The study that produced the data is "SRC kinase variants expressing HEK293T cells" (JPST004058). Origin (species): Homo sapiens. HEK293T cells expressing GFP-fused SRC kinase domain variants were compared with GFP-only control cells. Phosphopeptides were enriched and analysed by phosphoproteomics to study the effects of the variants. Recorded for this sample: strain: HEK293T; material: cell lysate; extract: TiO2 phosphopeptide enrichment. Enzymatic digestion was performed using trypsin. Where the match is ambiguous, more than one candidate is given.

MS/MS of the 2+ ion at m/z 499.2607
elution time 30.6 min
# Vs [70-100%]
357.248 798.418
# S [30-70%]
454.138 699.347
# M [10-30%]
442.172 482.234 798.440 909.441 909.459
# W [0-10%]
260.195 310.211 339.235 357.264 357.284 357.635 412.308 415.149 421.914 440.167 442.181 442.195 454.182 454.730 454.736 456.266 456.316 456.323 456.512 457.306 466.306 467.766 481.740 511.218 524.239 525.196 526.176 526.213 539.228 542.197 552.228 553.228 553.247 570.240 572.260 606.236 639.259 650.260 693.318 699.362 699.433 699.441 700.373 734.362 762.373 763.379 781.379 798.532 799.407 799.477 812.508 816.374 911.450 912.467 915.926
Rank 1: AQVY(ph)VPLK 99%
Modifications: phosphorylation on Y4
Elemental formula: C44H73N10O14P
Precursor mass error: +2.3 ppm
Share of listed intensity explained: 51%
Cleavages seen: 5 of 7
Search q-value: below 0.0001
Taxon: Homo sapiens
Precursor neutral mass: 996.507 Da
Ions assigned: 260.195 (y2), 310.211 (int(VPL)), 339.235 (y3-H2O), 357.248 (y3), 442.172 (int(VY(ph)V)), 456.316 (y4), 539.228 (int(VY(ph)VP)), 542.197 (b4), 699.347 (y5), 781.379 (y6-NH3), 798.418 (y6), 909.441 (y7-NH3)